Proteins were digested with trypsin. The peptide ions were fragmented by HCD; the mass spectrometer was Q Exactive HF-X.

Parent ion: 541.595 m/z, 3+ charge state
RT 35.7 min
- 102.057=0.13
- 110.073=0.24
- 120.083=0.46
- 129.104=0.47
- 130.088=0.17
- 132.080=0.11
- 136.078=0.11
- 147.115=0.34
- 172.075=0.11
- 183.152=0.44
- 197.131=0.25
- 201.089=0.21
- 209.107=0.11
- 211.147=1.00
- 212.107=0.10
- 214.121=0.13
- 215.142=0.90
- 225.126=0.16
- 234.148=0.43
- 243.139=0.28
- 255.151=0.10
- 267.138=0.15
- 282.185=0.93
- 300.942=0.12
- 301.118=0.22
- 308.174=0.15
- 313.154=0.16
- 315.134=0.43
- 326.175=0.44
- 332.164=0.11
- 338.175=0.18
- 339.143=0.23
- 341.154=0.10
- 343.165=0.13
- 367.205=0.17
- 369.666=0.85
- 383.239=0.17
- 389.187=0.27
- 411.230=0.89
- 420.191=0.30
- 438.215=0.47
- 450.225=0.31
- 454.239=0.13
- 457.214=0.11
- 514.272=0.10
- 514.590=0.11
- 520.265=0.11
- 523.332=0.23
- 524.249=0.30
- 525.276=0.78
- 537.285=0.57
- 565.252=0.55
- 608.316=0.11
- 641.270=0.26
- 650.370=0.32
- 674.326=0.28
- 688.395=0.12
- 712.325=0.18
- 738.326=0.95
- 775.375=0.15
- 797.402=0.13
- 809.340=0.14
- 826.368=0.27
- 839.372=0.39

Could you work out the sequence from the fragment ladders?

The 3+ precursor ion, m/z 541.595, has neutral mass 1621.763 Da.

y series from the C-terminal end, starting value H2O + H+ (19.018):
y1 147.115: +128.097 = K
y2 234.148: +87.033 = S
y4 450.225: +216.077 = a gap, perhaps D + T, or E + S
y5 565.252: +115.027 = D
y6 712.325: +147.073 = F
y7 826.368: +114.043 = N
MH+ - last y ion: 796.40 = residues not identified by this step

The b ladder begins at 1.007 (a proton) and is read from the N-terminus:
b? 339.143: +338.136 = residues not identified by this step
b? 438.215: +99.072 = V
b? 537.285: +99.070 = V
b? 650.370: +113.085 = L/I
b? 797.402: +147.032 = M(+15.99)

Reading, N- to C-terminus: <338.136>VVLM[Oxidation]NFD<216.077>SK (unresolved stretches are given as masses). Read L as L or I.

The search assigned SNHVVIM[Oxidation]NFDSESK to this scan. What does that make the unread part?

Gap 338.136 -> SNH (338.134)
Gap 216.077 -> SE (216.075)
The peptide's calculated mass is 1621.741 Da.

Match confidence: 0.99
Marked peaks: 102.057 imm. E, 110.073 imm. H, 120.083 imm. F, 129.104 y1-H2O+, 130.088 y1-NH3+, 147.115 y1+, 234.148 y2+, 339.143 b3+, 438.215 b4+, 450.225 y4+, 537.285 b5+, 565.252 y5+, 650.370 b6+, 712.325 y6+, 797.402 b7+, 809.340 y7-NH3+, 826.368 y7+